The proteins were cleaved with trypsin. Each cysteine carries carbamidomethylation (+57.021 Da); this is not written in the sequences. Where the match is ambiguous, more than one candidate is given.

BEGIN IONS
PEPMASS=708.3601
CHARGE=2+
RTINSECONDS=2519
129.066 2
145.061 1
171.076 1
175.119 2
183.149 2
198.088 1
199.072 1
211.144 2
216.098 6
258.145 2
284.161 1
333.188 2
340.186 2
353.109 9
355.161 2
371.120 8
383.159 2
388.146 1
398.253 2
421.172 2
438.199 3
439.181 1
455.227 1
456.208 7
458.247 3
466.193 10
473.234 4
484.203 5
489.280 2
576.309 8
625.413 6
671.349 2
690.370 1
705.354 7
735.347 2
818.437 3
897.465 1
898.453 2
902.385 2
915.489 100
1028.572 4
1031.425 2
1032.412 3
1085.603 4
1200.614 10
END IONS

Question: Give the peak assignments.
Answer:
m/z 175.119: y1 +R
m/z 333.188: y3 +TG
m/z 489.280: y5 +GV
m/z 576.309: y6 +S
m/z 705.354: y7 +E
m/z 818.437: y8 +L
m/z 915.489: y9 +P
m/z 458.247: y9(2+)
m/z 1028.572: y10 +I
m/z 1085.603: y11 +G
m/z 1200.614: y12 +N(deam)
m/z 216.098: b2 +TN
m/z 388.146: b4 +N(deam)G
m/z 898.453: y9-NH3
m/z 198.088: b2-H2O
m/z 199.072: b2-NH3
m/z 371.120: b4-NH3
m/z 484.203: b5-NH3
m/z 145.061: SG internal
m/z 183.149: IP-CO internal
m/z 211.144: IP internal
m/z 258.145: GVT internal
m/z 340.186: PLE internal

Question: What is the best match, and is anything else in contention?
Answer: TNN(deam)GIPLESGVTGR (98%)